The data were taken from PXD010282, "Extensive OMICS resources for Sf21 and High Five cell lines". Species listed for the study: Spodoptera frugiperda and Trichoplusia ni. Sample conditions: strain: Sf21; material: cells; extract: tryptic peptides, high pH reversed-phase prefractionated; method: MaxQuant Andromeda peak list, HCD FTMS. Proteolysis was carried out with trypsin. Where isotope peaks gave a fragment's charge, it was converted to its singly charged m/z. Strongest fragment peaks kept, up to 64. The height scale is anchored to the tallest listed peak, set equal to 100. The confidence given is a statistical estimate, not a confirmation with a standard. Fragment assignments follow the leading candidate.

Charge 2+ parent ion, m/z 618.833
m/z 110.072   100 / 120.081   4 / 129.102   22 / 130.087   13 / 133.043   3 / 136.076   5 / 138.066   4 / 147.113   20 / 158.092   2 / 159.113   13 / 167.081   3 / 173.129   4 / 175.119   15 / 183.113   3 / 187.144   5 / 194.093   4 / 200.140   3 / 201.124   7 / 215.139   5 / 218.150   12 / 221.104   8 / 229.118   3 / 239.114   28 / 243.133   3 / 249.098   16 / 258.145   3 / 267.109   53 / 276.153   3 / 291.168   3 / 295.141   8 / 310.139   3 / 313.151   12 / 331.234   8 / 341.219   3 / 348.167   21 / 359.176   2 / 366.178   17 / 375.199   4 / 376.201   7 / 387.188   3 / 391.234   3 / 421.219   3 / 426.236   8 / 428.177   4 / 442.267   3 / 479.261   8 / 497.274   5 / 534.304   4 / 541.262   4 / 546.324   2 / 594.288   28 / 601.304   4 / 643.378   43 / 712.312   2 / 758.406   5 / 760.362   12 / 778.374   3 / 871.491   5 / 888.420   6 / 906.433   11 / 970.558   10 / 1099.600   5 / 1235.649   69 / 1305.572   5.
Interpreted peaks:
147.113	y1
218.150	y2
331.234	y3
546.324	y5
643.378	y6
758.406	y7
871.491	y8
970.558	y9
1099.600	y10
267.109	b2
366.178	b3
479.261	b4
594.288	b5
778.374	b7
906.433	b8
129.102	y1-H2O
130.087	y1-NH3
200.140	y2-H2O
201.124	y2-NH3
442.267	y4-NH3
249.098	b2-H2O
348.167	b3-H2O
760.362	b7-H2O
888.420	b8-H2O
239.114	a2
229.118	internal EV
295.141	internal PSQ-H2O
313.151	internal PSQ
426.236	internal PSQL
428.177	internal DPSQ
497.274	internal PSQLA
110.072	imm(H)
Best hit: HEVIDPSQLAK [firm]
Molecular formula: C54H89N15O18; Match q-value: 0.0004